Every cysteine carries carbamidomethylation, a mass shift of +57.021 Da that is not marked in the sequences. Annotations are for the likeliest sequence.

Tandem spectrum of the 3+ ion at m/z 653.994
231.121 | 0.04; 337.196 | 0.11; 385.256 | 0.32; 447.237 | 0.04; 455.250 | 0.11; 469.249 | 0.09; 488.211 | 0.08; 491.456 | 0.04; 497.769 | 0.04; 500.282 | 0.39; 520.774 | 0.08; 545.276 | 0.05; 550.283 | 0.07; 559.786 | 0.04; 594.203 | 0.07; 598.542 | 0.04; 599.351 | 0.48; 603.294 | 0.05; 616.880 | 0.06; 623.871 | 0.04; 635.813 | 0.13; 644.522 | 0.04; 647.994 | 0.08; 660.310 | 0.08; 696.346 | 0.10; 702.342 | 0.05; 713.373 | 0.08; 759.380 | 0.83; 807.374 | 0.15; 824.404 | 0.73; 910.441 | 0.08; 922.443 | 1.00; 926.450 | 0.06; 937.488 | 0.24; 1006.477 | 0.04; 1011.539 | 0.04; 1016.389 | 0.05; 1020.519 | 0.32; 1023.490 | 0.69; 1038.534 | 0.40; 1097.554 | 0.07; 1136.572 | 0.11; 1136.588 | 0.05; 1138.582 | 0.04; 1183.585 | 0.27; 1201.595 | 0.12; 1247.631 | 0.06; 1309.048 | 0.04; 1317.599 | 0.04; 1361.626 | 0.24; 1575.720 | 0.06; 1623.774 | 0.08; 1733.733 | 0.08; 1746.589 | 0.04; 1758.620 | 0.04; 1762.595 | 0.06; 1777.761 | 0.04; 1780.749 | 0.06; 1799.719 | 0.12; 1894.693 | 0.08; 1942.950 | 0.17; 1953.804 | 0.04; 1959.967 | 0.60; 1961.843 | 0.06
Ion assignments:
385.256 y3+
500.282 y4+
599.351 y5+
759.380 y6+
922.443 y7+
1023.490 y8+
1136.572 y9+
1623.774 y13+
337.196 b3+
696.346 b6+
824.404 b7+
937.488 b8+
469.249 b8++
1038.534 b9+
1201.595 b10+
1361.626 b11+
1575.720 b13+
559.786 y9-H2O++
807.374 b7-NH3+
1020.519 b9-H2O+
1183.585 b10-H2O+
647.994 precursor-H2O+++
1959.967 precursor+
488.211 int(PDFQ)
702.342 int(PDFQIT)
Peptide call: KHAPDFQITYCVDPLR
Reliability: 99%
Backbone bonds with an ion: 9 of 15
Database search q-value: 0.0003
From protein: L-threonine 3-dehydrogenase, mitochondrial (Tdh, Q8K3F7)
Position in protein: 309-324
Observed mass: 1958.960 Da
Stretches of unproven order: K1-A3, P4-F6, P14-R16

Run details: The material is from Mus musculus. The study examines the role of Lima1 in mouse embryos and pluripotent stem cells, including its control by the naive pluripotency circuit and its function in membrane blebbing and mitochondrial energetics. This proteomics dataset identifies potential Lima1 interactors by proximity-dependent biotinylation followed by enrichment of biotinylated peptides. Recorded for this sample: treatment: proximity-dependent biotinylation of Lima1 interactors; extract: anti-biotin antibody enrichment of biotinylated peptides. Protein digestion was performed with trypsin. Spectrometer: timsTOF Pro. Where isotope peaks gave a fragment's charge, it was converted to its singly charged m/z.